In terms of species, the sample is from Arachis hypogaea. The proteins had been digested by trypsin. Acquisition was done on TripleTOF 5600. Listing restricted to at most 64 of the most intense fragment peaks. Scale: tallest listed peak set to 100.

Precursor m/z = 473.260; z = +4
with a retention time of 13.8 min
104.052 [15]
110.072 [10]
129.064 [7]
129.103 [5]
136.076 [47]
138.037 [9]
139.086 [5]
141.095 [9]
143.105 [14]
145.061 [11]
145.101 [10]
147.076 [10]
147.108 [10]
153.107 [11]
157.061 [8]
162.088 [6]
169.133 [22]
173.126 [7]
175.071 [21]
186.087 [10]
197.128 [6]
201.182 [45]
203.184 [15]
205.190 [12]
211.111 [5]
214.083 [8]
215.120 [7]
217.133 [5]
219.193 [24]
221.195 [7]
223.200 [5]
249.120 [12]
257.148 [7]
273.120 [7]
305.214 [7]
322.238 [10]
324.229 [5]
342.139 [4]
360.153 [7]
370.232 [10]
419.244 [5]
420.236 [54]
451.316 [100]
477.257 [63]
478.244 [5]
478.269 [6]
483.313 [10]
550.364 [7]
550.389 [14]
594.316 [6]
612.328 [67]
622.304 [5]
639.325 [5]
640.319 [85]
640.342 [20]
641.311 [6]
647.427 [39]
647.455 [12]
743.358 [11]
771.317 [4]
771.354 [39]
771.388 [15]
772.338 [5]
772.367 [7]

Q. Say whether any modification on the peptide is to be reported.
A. Yes. Modification list: an iTRAQ 8-plex tag on the N-terminus and an iTRAQ 8-plex tag on K12.

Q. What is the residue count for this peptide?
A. Its length is 12 residues.

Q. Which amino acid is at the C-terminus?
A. K, that is, lysine.

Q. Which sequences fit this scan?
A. (itraq8)-DGYMISSGQPVK(itraq8), probability 99%

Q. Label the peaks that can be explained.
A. 104.052 imm M; 136.076 imm Y; 145.061 int SG; 147.076 int SS-CO; 157.061 int SS-H2O; 169.133 int PV-CO; 175.071 int SS; 186.087 int GQ; 197.128 int PV; 273.120 int SGQ; 305.214 tag ion; 324.229 y3²⁺; 360.153 int SSGQ; 420.236 b1; 451.316 y1; 477.257 b2; 478.269 b2 iso1; 550.389 y2; 612.328 a3; 622.304 b3-H2O; 640.319 b3; 641.311 b3 iso1; 647.427 y3; 743.358 a4; 771.354 b4; 772.367 b4 iso1

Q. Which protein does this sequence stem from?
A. Small ribosomal subunit protein uS3 C-terminal domain-containing protein (Ahy_B05g076660, A0A444Z3Q4), residues 203 to 214; the same sequence is also encoded elsewhere (other genes: 5).

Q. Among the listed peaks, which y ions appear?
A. y1, y2 and y3.